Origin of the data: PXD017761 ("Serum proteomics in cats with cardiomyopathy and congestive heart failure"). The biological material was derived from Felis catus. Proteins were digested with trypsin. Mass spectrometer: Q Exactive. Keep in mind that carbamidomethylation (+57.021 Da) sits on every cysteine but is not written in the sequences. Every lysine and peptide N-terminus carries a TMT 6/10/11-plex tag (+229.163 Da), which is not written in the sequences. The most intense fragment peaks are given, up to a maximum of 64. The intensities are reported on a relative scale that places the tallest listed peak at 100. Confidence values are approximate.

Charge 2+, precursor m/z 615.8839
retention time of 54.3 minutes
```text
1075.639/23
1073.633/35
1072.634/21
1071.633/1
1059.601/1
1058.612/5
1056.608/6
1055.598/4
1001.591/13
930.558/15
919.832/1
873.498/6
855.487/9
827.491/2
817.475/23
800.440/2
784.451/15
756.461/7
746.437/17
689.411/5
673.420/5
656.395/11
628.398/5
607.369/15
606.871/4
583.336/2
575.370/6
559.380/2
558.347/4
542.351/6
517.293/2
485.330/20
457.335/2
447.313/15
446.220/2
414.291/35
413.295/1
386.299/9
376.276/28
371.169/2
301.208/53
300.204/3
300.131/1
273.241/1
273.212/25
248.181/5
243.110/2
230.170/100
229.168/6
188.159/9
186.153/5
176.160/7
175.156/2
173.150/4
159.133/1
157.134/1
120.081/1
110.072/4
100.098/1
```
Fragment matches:
  230.170 tag ion
  301.208 b1
  414.291 b2
  376.276 y1
  273.212 a1
  817.475 y7
  447.313 y2
  607.369 p-17^2
  784.451 b7
  930.558 y8
  656.395 b6
  386.299 a2
  855.487 b8
  756.461 a7
  575.370 y3
  542.351 b4
  689.411 y5
  628.398 a6
  558.347 y3-17
  827.491 a8
  800.440 y7-17
  243.110 internal-GGQ
Top hit: ALGAGGQAK (35%); alternatively LAGAGGQAK (30%); alternatively LAAGGGQAK (5%)
These differ by one swap of neighbours.
Measured neutral mass: 1229.753 Da